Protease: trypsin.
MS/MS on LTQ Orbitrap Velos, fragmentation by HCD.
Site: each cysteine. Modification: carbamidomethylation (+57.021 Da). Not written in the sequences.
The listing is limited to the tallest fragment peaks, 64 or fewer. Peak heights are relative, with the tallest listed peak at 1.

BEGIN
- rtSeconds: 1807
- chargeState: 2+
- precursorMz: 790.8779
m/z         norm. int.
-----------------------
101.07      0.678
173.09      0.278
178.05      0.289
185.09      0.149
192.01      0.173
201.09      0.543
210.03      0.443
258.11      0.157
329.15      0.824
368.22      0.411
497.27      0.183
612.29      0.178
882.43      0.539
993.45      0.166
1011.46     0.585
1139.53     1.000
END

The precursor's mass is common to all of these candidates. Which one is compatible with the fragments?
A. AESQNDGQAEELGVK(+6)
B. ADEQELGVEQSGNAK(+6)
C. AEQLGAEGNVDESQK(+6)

C
In terms of matched b and y ions, the counts are 1 for A, 0 for B and 8 for C.

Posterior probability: 0.99
Peak assignments: 101.07 immonium Q, 173.09 a2, 201.09 b2, 258.11 int EQ, 329.15 b3, 368.22 y3, 497.27 y4, 612.29 y5, 882.43 y8, 993.45 y9-H2O, 1011.46 y9, 1139.53 y11